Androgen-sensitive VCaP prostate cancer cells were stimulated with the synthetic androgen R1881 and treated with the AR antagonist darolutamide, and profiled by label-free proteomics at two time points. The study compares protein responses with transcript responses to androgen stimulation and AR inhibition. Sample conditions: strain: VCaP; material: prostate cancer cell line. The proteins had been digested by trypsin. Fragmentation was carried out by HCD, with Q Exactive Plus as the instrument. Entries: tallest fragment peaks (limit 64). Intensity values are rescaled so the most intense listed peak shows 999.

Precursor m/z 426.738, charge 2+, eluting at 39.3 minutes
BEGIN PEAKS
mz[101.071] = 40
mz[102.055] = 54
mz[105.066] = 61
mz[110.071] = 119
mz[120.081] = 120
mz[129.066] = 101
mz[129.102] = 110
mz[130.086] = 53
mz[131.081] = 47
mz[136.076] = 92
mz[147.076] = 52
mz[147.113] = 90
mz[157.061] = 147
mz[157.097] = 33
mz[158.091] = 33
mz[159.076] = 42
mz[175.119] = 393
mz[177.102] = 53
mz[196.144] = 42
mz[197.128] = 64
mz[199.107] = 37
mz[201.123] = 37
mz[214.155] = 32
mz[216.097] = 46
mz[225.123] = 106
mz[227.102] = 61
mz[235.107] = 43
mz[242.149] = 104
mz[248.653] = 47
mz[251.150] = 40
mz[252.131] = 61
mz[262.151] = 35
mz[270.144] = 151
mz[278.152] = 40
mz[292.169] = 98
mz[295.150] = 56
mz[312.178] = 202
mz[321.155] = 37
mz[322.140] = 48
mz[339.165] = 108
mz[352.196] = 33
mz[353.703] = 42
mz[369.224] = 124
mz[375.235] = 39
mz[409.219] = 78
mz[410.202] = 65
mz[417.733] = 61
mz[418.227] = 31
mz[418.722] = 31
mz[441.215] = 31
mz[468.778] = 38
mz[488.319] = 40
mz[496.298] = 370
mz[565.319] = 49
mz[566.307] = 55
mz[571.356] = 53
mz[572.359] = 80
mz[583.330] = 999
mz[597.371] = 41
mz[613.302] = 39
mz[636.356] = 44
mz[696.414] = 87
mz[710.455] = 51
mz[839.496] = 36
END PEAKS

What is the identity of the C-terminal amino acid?
The residue is arginine (R).

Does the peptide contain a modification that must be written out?
Yes, record formylation on the N-terminus.

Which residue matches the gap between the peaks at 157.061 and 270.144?
That is a gap of 113.083, so it matches leucine or isoleucine (L/I) (residue mass 113.084).

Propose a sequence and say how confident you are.
(fo)-QLSALHR
Probability correct: 90%

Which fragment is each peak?
175.119 [y1], 312.178 [y2], 496.298 [y4], 248.653 [y4^2], 583.330 [y5], 292.169 [y5^2], 696.414 [y6], 157.061 [b1], 270.144 [b2], 158.091 [y1-NH3], 295.150 [y2-NH3], 565.319 [y5-H2O], 566.307 [y5-NH3], 252.131 [b2-H2O], 339.165 [b3-H2O], 410.202 [b4-H2O], 129.066 [a1], 242.149 [a2], 417.733 [precursor-H2O^2], 418.227 [precursor-NH3^2], 131.081 [internal SA-CO], 159.076 [internal SA], 201.123 [internal LS], 251.150 [internal LH], 409.219 [internal SALH], 101.071 [imm. Q], 110.071 [imm. H]

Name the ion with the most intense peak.
m/z 583.330 is identified as y5, representing the last 5 residues (SALHR), charge 1+.

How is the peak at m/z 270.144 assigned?
The identity of the m/z 270.144 peak is b2: the first 2 residues (QL), charge 1+.

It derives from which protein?
Large ribosomal subunit protein eL15 (RPL15, P61313), residues 32 to 38.